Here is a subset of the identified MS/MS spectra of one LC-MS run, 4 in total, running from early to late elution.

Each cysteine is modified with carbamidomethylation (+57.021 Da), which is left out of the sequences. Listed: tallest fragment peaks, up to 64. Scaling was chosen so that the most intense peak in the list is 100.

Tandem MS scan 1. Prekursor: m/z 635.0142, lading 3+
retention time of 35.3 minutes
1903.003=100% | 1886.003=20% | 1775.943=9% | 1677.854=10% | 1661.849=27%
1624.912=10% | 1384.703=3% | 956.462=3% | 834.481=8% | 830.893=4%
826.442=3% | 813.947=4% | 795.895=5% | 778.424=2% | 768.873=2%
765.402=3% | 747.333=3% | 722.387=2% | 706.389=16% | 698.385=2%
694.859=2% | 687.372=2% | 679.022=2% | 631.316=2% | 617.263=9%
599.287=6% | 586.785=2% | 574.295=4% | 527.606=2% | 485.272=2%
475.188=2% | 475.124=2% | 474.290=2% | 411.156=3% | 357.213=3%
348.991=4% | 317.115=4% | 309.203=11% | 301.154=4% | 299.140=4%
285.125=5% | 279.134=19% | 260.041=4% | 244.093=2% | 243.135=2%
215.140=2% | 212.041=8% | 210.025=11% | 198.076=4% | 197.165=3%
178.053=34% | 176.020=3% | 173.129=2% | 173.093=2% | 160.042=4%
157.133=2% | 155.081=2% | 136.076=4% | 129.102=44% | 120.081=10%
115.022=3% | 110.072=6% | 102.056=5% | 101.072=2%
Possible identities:
1) KIDQNVEELKGRLTPY (firm)
Identified fragments:
Imm-Q: 101.072
Imm-E: 102.056
Imm-Y: 136.076
b4 2+: 243.135
y2: 279.134
b3: 357.213
y8 2+: 474.290
b4: 485.272
b6: 698.385
y6: 706.389
y13-NH3 2+: 765.402
y7: 834.481
b8: 956.462
b14: 1624.912
y14: 1661.849

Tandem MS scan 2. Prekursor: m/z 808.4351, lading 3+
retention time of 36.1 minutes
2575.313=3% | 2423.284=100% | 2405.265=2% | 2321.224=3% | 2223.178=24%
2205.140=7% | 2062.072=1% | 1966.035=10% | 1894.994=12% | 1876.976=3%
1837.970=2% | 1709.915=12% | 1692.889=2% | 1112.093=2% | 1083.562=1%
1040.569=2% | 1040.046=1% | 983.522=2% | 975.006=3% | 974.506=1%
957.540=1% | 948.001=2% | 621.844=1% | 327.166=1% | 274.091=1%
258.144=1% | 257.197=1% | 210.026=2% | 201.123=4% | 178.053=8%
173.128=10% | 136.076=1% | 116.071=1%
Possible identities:
1) TVGSLAGQPLQERAQAWGERLR (good)
Identified fragments:
a2: 173.128
b2: 201.123
b3: 258.144
b4-H2O: 327.166
y10 2+: 621.844
y16 2+: 948.001
y17-H2O 2+: 974.506
y17-NH3 2+: 975.006
y17 2+: 983.522
y20 2+: 1112.093
y14-NH3: 1692.889
y14: 1709.915
y15: 1837.970
y16-H2O: 1876.976
y16: 1894.994
y17: 1966.035
y18-NH3: 2062.072
y20-H2O: 2205.140
y20: 2223.178
precursor: 2423.284

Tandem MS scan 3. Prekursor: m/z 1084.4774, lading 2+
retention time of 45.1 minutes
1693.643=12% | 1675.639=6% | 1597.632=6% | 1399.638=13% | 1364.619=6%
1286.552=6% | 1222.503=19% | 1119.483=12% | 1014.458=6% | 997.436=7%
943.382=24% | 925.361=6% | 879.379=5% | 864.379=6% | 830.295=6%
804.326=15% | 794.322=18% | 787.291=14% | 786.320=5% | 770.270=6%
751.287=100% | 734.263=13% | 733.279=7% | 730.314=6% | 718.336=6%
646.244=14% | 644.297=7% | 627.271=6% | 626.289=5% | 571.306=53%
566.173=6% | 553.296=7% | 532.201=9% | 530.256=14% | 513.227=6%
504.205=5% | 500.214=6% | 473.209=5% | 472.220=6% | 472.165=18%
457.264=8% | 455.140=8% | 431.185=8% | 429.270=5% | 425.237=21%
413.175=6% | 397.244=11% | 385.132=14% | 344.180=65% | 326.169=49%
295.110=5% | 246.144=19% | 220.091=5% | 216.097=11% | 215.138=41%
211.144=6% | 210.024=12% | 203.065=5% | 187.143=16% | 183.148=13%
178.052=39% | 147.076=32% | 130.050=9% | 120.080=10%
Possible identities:
1) TNTNVNCPIECFM[+15.9949]PLDVQ (firm)
Identified fragments:
Imm-F: 120.080
y1-NH3: 130.050
y1: 147.076
b2: 216.097
y2: 246.144
internal PLD: 326.169
b4-H2O: 413.175
internal PLDV: 425.237
b4: 431.185
internal CFM[+15.9949]: 455.140
internal CPIE: 500.214
b5-NH3: 513.227
b5: 530.256
y5-H2O: 553.296
y5: 571.306
b6-H2O: 626.289
b6-NH3: 627.271
b6: 644.297
y6: 718.336
b7-H2O: 786.320
b7-NH3: 787.291
internal PIECFM[+15.9949]: 794.322
b7: 804.326
b9-NH3: 997.436
b9: 1014.458
y11: 1364.619
b13: 1597.632

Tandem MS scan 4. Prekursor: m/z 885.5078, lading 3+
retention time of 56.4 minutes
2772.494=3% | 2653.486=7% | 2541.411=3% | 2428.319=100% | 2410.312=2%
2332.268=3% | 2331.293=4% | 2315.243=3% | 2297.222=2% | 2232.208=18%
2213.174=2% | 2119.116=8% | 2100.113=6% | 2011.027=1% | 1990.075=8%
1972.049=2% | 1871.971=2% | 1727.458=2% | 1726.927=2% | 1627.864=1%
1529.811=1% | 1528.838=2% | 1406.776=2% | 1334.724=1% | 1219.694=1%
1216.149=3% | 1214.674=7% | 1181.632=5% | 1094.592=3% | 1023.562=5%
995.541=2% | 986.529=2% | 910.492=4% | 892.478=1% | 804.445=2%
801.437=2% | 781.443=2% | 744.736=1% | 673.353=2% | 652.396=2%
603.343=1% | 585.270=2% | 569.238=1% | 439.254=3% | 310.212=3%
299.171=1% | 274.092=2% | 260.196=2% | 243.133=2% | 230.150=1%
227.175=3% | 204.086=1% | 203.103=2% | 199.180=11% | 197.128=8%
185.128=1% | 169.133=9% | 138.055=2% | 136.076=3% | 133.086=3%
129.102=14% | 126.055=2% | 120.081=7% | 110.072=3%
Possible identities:
1) LLPVLESFKVSFLSALEEYTKKL (firm)
Identified fragments:
Imm-F: 120.081
Imm-Y: 136.076
internal PV-CO: 169.133
internal AL: 185.128
internal PV: 197.128
a2: 199.180
b2: 227.175
internal TK: 230.150
internal LE: 243.133
y2: 260.196
internal LPV: 310.212
internal PVLE: 439.254
y5: 652.396
internal PVLESF: 673.353
y6: 781.443
y7-H2O: 892.478
y7: 910.492
y17-H2O 2+: 986.529
y17 2+: 995.541
y8: 1023.562
y9: 1094.592
y10: 1181.632
y21 2+: 1214.674
y13: 1528.838
y14: 1627.864
y17-H2O: 1972.049
y17: 1990.075
y18: 2119.116
y19: 2232.208
y20: 2331.293
y21-H2O: 2410.312
y21: 2428.319
y22: 2541.411

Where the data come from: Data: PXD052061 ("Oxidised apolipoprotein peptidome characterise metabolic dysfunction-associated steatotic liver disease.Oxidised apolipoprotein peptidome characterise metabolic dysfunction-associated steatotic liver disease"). The sample material stems from Homo sapiens. Serum from patients with biopsy-confirmed metabolic dysfunction-associated steatotic liver disease (MASLD) and matched healthy controls was profiled by untargeted low molecular weight proteomics and peptidomics. The goal was to find circulating peptides, especially oxidised apolipoprotein fragments, that distinguish MASLD from controls and relate to disease stage and metabolic features. Recorded for this sample: material: serum. Which protease was used? None; the peptides were measured undigested. The instrument used was Q Exactive.